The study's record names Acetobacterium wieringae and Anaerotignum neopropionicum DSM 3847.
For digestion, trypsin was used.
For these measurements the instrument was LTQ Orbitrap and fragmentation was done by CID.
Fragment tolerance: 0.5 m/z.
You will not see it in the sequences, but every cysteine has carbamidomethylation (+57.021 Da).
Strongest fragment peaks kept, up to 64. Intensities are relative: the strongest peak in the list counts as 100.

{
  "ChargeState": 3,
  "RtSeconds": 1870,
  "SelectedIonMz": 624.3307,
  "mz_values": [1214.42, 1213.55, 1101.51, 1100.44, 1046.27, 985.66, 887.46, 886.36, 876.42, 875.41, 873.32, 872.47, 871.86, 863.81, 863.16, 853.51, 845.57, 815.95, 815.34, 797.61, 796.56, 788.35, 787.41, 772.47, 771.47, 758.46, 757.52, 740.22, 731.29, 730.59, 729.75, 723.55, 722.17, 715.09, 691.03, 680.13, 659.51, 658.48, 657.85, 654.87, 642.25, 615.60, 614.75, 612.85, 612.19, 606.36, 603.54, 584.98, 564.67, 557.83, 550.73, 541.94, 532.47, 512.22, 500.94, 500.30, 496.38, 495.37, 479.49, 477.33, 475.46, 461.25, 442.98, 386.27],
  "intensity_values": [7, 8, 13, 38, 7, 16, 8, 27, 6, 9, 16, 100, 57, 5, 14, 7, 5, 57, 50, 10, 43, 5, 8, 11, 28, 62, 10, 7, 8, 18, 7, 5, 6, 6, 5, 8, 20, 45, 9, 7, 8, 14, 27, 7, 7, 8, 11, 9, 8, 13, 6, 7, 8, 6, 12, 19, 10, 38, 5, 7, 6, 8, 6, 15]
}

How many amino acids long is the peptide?
A total of 16 residues.

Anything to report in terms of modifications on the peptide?
No modification to report.

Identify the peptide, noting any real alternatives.
1. KLGLTEDDLDLYGKYK (prob. 0.99)

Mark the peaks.
871.86 is y15++, 815.34 is y14++, 658.48 is y5+, 1100.44 is b10+, 495.37 is y4+, 771.47 is y6+, 886.36 is y7+, 659.51 is y5+ M+1, 500.30 is y8++, 730.59 is y12++, 985.66 is b9+, 386.27 is y6++, 863.16 is b15++ or y15-H2O++, 1101.51 is b10+ M+1, 557.83 is y9++, 772.47 is y6+ M+1, 757.52 is b7+, 642.25 is b6+, 680.13 is y11++ or b12-H2O++, 1213.55 is b11+, 887.46 is y7+ M+1, 1214.42 is b11+ M+1, 477.33 is y4-H2O+, 550.73 is b10++

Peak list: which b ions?
b6, b7, b9, b10 and b11.

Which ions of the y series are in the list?
y4, y5, y6, y7, y8, y9, y12, y14 and y15.

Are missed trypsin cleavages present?
The count is 2, after K1 and K14.

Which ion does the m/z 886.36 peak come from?
m/z 886.36 is labelled y7+, which refers to the last 7 residues (DLYGKYK), charge 1+.